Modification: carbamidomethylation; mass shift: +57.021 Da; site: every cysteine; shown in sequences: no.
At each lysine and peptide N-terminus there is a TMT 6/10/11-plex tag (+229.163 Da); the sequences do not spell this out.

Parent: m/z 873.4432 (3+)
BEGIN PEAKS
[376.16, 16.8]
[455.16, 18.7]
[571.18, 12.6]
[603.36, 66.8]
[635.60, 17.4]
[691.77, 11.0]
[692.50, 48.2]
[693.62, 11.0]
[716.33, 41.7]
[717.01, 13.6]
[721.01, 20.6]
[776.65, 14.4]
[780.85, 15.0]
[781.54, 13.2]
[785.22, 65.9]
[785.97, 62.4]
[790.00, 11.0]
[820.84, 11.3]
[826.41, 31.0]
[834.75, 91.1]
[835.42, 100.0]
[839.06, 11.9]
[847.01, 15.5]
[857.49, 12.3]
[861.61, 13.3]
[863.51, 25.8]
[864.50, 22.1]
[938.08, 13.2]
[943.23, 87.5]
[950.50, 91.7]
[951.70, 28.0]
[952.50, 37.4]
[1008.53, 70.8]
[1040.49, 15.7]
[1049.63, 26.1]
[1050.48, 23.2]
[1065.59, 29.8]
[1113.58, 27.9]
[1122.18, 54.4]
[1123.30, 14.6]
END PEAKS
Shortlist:
#1 CEHD[-18.0106]GVMTGANGEVSFINIK, 55%
#2 CE[-18.0106]HDGVMTGANGEVSFINIK, 20%
#3 CEHDGVMT[-18.0106]GANGEVSFINIK, 5%
Localization is not certain.
Labelled peaks for the first candidate:
ion	m/z
y1	376.16
b6++	455.16
b8++	571.18
y3	603.36
b10++	635.60
b11++	692.50
y4	716.33
b12++	721.01
y13-H2O++	780.85
b13++	785.22
y13++	790.00
b14++	834.75
y5	863.51
y6	950.50
y6 M+1	951.70
b17++	1008.53
b7	1040.49
y7	1049.63
b18++	1065.59
b19++	1122.18

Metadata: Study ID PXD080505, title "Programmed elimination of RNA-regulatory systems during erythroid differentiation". Species in the dataset: Homo sapiens and Mus musculus. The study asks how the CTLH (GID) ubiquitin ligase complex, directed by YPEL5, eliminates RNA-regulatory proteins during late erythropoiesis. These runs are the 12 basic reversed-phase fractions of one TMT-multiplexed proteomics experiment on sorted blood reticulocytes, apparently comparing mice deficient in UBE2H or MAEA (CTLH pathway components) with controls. Sample conditions: material: sorted blood reticulocytes; method: TMT multiplexed, SPS-MS3 with FAIMS; fraction: BPRP fraction 03. The proteins underwent trypsin digestion. Tandem mass spectra were obtained by CID. MS2 resolution: low (0.5 m/z tolerance).